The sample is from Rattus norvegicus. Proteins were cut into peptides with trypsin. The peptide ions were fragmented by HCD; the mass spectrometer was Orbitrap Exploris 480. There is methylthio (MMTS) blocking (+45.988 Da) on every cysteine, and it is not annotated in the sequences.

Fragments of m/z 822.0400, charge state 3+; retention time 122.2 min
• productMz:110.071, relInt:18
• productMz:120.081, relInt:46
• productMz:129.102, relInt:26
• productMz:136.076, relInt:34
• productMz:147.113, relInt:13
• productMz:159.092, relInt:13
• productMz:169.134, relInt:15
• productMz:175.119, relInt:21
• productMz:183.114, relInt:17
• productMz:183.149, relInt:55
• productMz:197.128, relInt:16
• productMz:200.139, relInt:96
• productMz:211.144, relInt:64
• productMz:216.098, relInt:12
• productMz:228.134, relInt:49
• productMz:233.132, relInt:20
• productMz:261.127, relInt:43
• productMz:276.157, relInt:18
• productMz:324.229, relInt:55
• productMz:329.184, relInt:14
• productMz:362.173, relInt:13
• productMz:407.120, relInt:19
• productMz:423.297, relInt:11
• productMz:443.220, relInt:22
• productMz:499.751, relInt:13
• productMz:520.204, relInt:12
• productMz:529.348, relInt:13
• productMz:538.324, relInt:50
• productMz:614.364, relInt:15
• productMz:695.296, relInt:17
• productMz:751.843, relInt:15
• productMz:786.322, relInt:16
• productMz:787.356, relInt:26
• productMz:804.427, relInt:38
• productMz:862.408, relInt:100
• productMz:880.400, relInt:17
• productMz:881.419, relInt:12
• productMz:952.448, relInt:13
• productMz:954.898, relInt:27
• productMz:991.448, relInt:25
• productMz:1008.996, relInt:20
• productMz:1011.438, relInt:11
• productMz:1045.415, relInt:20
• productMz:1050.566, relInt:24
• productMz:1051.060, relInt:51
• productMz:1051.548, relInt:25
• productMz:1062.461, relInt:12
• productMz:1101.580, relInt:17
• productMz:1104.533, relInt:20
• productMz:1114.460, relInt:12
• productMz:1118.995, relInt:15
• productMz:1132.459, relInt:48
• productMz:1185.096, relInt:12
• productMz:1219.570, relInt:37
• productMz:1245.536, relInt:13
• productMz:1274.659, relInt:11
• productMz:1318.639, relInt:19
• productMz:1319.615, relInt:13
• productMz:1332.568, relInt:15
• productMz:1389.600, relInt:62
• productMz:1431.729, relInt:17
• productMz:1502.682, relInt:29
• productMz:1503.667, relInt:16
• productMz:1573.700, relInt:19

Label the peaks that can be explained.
{"147.11": "y1 +K", "276.16": "y2 +E", "786.32": "y6", "1045.42": "y9 +GAM", "1132.46": "y10 +S", "1245.54": "y11 +I", "1332.57": "y12 +S", "1389.60": "y13 +G", "695.30": "y13(2+)", "1502.68": "y14 +I", "751.84": "y14(2+)", "1573.70": "y15 +A", "787.36": "y15(2+)", "880.40": "y16(2+) +W", "954.90": "y17(2+) +C", "1011.44": "y18(2+) +L", "1119.00": "y20(2+) +NT", "228.13": "b2 +NL", "443.22": "b4 +NT", "1219.57": "b11", "129.10": "y1-H2O", "1114.46": "y10-H2O", "200.14": "a2", "216.10": "internal SGA", "329.18": "internal LNT", "407.12": "internal CWA", "520.20": "internal LCWA", "110.07": "imm H", "159.09": "imm W"}

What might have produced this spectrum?
NLNTLCWAIGSISGAMHEEDEK, 99%